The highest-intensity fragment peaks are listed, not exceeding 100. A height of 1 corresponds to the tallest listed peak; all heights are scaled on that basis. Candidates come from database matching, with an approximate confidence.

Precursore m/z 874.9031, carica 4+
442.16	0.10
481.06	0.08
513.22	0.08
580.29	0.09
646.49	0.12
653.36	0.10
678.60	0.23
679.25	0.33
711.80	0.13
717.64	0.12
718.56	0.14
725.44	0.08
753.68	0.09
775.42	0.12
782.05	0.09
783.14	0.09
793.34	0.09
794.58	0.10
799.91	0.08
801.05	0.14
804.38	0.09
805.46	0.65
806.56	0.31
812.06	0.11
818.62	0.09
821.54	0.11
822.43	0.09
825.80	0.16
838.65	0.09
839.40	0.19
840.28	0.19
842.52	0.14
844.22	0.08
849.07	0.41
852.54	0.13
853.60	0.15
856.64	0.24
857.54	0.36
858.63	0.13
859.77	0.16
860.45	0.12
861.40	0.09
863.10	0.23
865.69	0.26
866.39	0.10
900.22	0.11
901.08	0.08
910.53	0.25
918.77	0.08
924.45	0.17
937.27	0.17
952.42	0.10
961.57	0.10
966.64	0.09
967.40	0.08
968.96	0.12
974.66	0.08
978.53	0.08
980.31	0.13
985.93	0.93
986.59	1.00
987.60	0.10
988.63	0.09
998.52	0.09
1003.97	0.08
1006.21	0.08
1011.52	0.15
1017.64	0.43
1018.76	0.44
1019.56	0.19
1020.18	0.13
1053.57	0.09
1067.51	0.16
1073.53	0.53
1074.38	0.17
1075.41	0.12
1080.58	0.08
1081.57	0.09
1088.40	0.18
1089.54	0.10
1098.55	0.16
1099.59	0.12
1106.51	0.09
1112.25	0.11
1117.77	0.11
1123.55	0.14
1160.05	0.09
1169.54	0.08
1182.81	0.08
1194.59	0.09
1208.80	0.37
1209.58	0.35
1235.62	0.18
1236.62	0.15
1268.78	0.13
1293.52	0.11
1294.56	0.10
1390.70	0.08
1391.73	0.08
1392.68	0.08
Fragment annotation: b3 442.16; y8^2 481.06; a4 513.22; y17^3 679.25; b7 839.40; b15^2 849.07; b8 952.42; y8 961.57; y26^3 986.59; y17^2 1017.64; y18^2 1067.51; y28^3 1073.53; b9 1080.58; y21^2 1208.80; b22^2 1268.78; b24^2 1390.70
Candidates:
  YDYVGQLLKPGEVPHDYTDTEDEN[Deamidated]PEKSEK: 0.40
  YDYVGQLLKPGEVPHDYTDTEDENPEKSEK as its M+1 isotope: 0.10
  YDYVGQ[Deamidated]LLKPGEVPHDYTDTEDENPEKSEK: 0.05

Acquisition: Derived from Magallana gigas. Recorded for this sample: material: gill mitochondria; extract: phosphoprotein-enriched mitochondrial proteins. The protease used was trypsin. Fragment masses are of low resolution, good to about 0.5 m/z.